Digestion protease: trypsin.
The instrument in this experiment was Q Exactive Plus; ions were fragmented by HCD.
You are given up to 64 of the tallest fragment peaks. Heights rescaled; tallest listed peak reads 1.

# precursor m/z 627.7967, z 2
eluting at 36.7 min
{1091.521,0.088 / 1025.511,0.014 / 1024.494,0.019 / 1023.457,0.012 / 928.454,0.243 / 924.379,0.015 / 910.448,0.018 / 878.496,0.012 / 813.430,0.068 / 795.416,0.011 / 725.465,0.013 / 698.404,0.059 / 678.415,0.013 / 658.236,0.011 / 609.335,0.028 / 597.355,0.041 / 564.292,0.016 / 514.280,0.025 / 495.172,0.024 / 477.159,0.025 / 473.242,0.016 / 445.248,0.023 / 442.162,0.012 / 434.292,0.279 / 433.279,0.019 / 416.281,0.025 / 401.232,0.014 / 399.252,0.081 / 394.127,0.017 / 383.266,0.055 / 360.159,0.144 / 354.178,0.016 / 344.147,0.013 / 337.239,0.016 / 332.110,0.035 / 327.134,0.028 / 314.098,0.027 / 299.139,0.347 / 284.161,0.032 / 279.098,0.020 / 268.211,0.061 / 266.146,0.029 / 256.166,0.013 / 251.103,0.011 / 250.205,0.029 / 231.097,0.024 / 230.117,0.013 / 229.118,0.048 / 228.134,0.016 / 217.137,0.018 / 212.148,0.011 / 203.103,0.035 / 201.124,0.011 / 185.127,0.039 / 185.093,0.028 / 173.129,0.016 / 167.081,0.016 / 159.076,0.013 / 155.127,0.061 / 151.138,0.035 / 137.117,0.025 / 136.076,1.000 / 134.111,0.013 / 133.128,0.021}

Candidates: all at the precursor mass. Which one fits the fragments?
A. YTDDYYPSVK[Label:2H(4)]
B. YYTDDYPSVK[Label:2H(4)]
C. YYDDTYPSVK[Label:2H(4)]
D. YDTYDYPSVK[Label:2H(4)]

C. A count of matched b and y ions gives 8 for A, 9 for B, 12 for C and 8 for D.

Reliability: near certain
Peak assignments:
151.138	y1
250.205	y2
337.239	y3
434.292	y4
597.355	y5
698.404	y6
813.430	y7
928.454	y8
1091.521	y9
327.134	b2
442.162	b3
658.236	b5
133.128	y1-18
134.111	y1-17
416.281	y4-18
795.416	y7-18
910.448	y8-18
299.139	a2
167.081	internal PS-18
185.093	internal PS
251.103	internal YD-28
279.098	internal YD
284.161	internal PSV
314.098	internal DDT-18
332.110	internal DDT
394.127	internal YDD
495.172	internal YDDT
136.076	immonium Y